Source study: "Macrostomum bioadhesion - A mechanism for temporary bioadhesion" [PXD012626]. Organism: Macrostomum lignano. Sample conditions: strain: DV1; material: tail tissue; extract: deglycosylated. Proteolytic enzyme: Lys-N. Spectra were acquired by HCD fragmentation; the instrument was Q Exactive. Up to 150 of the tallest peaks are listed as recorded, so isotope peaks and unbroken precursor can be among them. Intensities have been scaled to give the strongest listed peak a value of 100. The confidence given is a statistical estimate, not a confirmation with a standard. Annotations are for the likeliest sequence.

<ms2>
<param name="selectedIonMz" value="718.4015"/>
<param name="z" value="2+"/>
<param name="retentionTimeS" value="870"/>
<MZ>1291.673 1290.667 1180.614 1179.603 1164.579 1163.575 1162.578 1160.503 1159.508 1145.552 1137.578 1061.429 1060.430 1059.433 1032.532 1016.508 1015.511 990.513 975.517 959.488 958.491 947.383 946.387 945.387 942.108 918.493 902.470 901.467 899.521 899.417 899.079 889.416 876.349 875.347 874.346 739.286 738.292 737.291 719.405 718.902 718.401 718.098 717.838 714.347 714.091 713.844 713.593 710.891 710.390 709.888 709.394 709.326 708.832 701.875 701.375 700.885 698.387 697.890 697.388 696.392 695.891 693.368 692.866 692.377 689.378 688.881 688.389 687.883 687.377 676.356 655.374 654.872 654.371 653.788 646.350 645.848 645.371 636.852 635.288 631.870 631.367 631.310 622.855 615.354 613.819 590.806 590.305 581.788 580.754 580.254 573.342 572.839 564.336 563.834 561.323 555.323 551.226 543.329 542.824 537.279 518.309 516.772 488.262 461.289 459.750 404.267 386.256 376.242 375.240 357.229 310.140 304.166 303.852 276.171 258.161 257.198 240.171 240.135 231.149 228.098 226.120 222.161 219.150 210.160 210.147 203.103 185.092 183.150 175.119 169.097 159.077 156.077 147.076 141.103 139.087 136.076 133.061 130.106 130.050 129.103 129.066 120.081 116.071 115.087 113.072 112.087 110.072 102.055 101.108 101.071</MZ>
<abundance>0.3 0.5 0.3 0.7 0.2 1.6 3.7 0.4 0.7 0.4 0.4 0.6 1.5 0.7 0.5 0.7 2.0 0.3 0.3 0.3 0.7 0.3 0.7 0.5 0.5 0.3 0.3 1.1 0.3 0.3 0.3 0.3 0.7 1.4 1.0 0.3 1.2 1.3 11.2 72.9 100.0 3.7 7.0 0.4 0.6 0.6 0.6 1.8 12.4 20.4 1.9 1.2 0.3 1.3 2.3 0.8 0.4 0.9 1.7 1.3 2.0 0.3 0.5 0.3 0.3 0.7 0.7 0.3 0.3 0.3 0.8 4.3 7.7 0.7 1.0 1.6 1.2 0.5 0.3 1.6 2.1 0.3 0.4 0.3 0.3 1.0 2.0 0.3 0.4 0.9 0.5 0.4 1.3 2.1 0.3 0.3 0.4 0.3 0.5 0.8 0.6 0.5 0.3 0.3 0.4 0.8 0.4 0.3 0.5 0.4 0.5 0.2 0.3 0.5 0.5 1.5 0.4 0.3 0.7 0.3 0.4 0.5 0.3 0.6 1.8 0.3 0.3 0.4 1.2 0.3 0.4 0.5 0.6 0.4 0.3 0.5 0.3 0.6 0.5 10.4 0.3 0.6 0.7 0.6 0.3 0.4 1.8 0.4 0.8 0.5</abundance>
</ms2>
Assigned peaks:
101.071  immonium Q
101.108  a1+
112.087  immonium R-NH3
120.081  immonium F
129.066  y1-H2O+
130.050  y1-NH3+
136.076  immonium Y
147.076  y1+
226.120  internal PGA
240.171  b2-NH3+
257.198  b2+
276.171  internal KF
310.140  y2+
386.256  b3-H2O+
404.267  b3+
459.750  y8++
461.289  b4+
488.262  y9++
516.772  y10++
518.309  b5+
537.279  y4+
555.323  b11-NH3++
563.834  b11++
564.336  b11++ iso1
581.788  y11-NH3++
590.305  y11++
590.806  y11++ iso1
636.852  b12-NH3++
645.371  b12++
654.371  b7-H2O+
655.374  b7-H2O+ iso1
676.356  y5-NH3+
709.394  precursor-H2O++
709.888  precursor-NH3++
710.390  precursor-NH3++ iso1
710.891  precursor-NH3++ iso2
718.401  precursor++
718.902  precursor++ iso1
719.405  precursor++ iso2
899.521  b9+
901.467  y8-NH3+
902.470  y8-NH3+ iso1
918.493  y8+
958.491  y9-NH3+
959.488  y9-NH3+ iso1
975.517  y9+
1015.511  y10-NH3+
1016.508  y10-NH3+ iso1
1032.532  y10+
1162.578  y11-NH3+
1163.575  y11-NH3+ iso1
1164.579  y11-NH3+ iso2
1179.603  y11+
1180.614  y11+ iso1
1290.667  y12-NH3+
1291.673  y12-NH3+ iso1
Suggested sequence: KKFGGPGARARYQ [99%]
Chemical formula: C64H102N22O16
Calculated mass: 1434.7844 Da
Mass error: +2.8 ppm
Explained intensity: 76%
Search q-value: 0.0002
Residues the ladder does not order: P6-R9, A10-R11